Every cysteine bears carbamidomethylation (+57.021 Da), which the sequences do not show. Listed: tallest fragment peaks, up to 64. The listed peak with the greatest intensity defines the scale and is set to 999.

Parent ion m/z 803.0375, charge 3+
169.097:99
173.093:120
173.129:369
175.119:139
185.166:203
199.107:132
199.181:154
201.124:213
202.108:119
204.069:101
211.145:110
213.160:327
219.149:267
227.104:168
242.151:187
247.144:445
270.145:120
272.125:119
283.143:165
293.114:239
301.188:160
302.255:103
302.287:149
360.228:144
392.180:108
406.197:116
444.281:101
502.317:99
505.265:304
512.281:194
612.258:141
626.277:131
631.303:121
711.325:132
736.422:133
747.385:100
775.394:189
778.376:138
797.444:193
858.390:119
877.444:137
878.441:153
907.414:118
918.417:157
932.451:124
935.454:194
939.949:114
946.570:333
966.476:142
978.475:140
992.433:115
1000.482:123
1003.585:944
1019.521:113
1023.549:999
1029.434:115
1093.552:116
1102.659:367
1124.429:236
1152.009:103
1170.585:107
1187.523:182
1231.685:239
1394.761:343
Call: VFIMDNCEDLM[Oxidation]PEYLQFVK 90%
PTMs: oxidation on M11
Molecular formula: C108H163N23O33S3
Mass error: -1.6 ppm
Explained intensity: 21%
Cleavages seen: 5 of 18
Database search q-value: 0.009
Protein: Heat shock protein 90 (HSP2, D7FJU9)
Position in protein: 351-369
Measured neutral mass: 2406.091 Da
Fragment ions:
1023.549 → y8
247.144 → b2
219.149 → a2
1124.429 → b9
512.281 → y8++
360.228 → b3
778.376 → int PEYLQF
406.197 → int EYL
1170.585 → y9
Another precursor seems to contribute: VLYEVGPIAYLIEK [z=2] - b2 213.160, b4 505.265, y6 736.422, y9 1003.585, y11 1231.685, y12 1394.761

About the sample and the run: Source species: Ectocarpus siliculosus. The sample: strain: Ec32; material: histones from isolated nuclei; extract: acid-extracted histones, SDS-PAGE gel band, protease digest. Digestion: trypsin. Mass spectrometer: Q Exactive HF-X. Fragmentation method: HCD.